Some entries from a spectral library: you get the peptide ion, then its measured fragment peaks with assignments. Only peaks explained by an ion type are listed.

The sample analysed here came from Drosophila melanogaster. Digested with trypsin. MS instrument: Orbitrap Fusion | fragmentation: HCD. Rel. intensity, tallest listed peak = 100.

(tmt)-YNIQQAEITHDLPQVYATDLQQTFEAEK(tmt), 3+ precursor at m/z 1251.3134
226.118;35.5% [internal-PQ]
230.170;49.6% [whole tag]
239.114;12.4% [internal-TH]
253.093;27.1% [internal-HD]
325.187;22.3% [internal-PQV]
354.140;31.4% [internal-THD]
365.238;8.8% [a1]
366.177;8.5% [internal-HDL]
376.275;44.8% [y1]
393.233;14.8% [b1]
467.224;14.3% [internal-ITHD]
488.250;6.0% [internal-PQVY]
505.318;23.9% [y2]
507.276;33.2% [b2]
576.355;42.3% [y3]
592.365;16.8% [a3]
620.360;31.8% [b3]
705.399;22.4% [y4]
714.378;7.0% [b10²⁺]
714.879;7.3% [b10²⁺ isotope]
748.419;44.6% [b4]
762.885;6.6% [b11-H2O²⁺]
763.383;7.8% [b11-NH3²⁺]
763.884;8.4% [b11-NH3²⁺ isotope]
771.891;95.8% [b11²⁺]
772.392;100.0% [b11²⁺ isotope]
828.433;27.3% [b12²⁺]
828.934;34.5% [b12²⁺ isotope]
848.483;6.2% [a5]
852.466;26.0% [y5]
876.477;37.0% [b5]
940.989;11.1% [b14²⁺]
941.490;16.5% [b14²⁺ isotope]
947.514;31.4% [b6]
953.514;31.2% [y6]
1048.562;9.0% [a7]
1064.548;8.6% [y7-NH3]
1076.557;73.3% [b7]
1081.572;18.8% [y7]
1189.640;39.4% [b8]
1192.597;6.2% [y8-NH3]
1193.608;6.3% [y8-NH3 isotope]
1209.631;13.0% [y8]
1272.678;10.3% [b9-H2O]
1290.688;25.0% [b9]
1322.715;13.3% [y9]
1437.742;6.5% [y10]
1438.744;7.4% [y10 isotope]
1538.790;7.4% [y11]
1539.792;8.1% [y11 isotope]
1542.774;19.7% [b11]
1609.824;6.9% [y12]
1610.826;7.7% [y12 isotope]
P(correct): 0.99

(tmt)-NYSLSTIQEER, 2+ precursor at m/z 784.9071
136.076;5.0% [immonium Y]
158.092;9.0% [y1-NH3]
175.119;39.8% [y1]
230.170;100.0% [whole tag]
258.108;4.9% [internal-QE]
287.134;4.8% [y2-NH3]
304.161;25.0% [y2]
316.218;13.0% [a1]
344.213;30.1% [b1]
479.281;13.8% [a2]
507.276;13.0% [b2]
544.237;4.4% [y4-NH3]
576.298;4.6% [b3-H2O]
594.308;23.5% [b3]
679.397;5.3% [a4]
707.392;13.8% [b4]
775.391;5.6% [y6]
775.902;6.4% [p-H2O²⁺]
776.400;10.4% [p-NH3²⁺]
794.424;15.8% [b5]
862.426;11.9% [y7]
877.461;16.5% [b6-H2O]
895.472;19.2% [b6]
975.511;5.2% [y8]
990.543;5.6% [b7-H2O]
1008.556;8.4% [b7]
1062.542;17.2% [y9]
1136.612;5.9% [b8]
1225.603;13.7% [y10]
1265.657;5.2% [b9]
P(correct): 0.99

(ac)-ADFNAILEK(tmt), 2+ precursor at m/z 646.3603
120.081;65.4% [immonium F]
158.093;2.5% [internal-NA-CO]
186.087;6.6% [internal-NA]
229.082;18.3% [b2]
230.170;27.0% [whole tag]
235.108;21.3% [internal-DF-CO]
262.119;24.2% [internal-FN]
263.103;9.9% [internal-DF]
299.171;3.2% [internal-NAI]
333.156;7.5% [internal-FNA]
348.155;16.8% [a3]
376.150;28.6% [b3]
376.276;56.3% [y1]
377.144;19.4% [internal-DFN]
448.183;5.4% [internal-DFNA]
462.198;1.3% [a4]
472.183;3.0% [b4-H2O]
487.308;6.7% [y2-H2O]
490.193;19.2% [b4]
505.319;59.5% [y2]
543.220;3.2% [b5-H2O]
561.231;45.3% [b5]
600.392;2.3% [y3-H2O]
618.403;100.0% [y3]
713.477;1.3% [y4-H2O]
731.487;37.6% [y4]
802.524;13.6% [y5]
899.540;1.6% [y6-NH3]
916.568;5.8% [y6]
917.571;5.8% [y6 isotope]
P(correct): 0.99

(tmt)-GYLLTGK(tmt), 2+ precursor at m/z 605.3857
136.076;7.3% [immonium Y]
230.170;100.0% [whole tag]
259.197;7.3% [a1]
287.192;29.6% [b1]
376.276;45.3% [y1]
422.260;30.3% [a2]
433.297;42.9% [y2]
450.255;62.5% [b2]
516.335;2.5% [y3-H2O]
534.345;66.7% [y3]
563.340;70.8% [b3]
596.379;6.4% [p-H2O²⁺]
647.430;47.5% [y4]
676.424;51.1% [b4]
749.476;3.9% [a5]
759.461;2.7% [b5-H2O]
760.514;28.3% [y5]
777.472;25.7% [b5]
834.494;7.9% [b6]
923.578;13.3% [y6]
P(correct): 0.99

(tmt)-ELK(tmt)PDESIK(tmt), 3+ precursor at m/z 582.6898
230.170;100.0% [whole tag]
331.218;9.6% [a1]
359.213;25.2% [b1]
376.276;57.4% [y1]
415.281;22.0% [b3²⁺]
444.302;5.4% [a2]
472.297;13.9% [b2]
489.359;9.9% [y2]
521.321;68.1% [b5²⁺]
576.392;16.2% [y3]
576.688;5.9% [p-H2O³⁺]
585.842;9.1% [b6²⁺]
629.358;12.0% [b7²⁺]
637.890;7.6% [y7²⁺]
685.900;5.9% [b8²⁺]
687.426;5.8% [y4-H2O]
694.432;13.2% [y8²⁺]
705.435;40.7% [y4]
820.462;5.5% [y5]
829.555;6.6% [b3]
917.514;56.0% [y6]
P(correct): 0.99